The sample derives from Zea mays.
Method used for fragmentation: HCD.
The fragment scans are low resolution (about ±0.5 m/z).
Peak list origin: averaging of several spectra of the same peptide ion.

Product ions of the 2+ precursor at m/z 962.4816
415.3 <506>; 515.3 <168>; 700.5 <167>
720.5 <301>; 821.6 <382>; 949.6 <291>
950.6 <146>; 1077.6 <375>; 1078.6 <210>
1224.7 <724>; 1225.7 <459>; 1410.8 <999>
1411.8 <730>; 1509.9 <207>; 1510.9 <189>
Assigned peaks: 720.5 y7, 821.6 y8 +T, 949.6 y9 +Q, 1077.6 y10 +Q, 1224.7 y11 +F, 1410.8 y12 +W, 1509.9 y13 +V, 415.3 b4, 700.5 b6 +VW, 950.6 y9 iso1, 1078.6 y10 iso1, 1225.7 y11 iso1, 1411.8 y12 iso1, 1510.9 y13 iso1
Best candidate: ASQQVWFQQTSSSLQAK
Estimated confidence: strong
PTMs: none
Theoretical neutral mass: 1922.9486 Da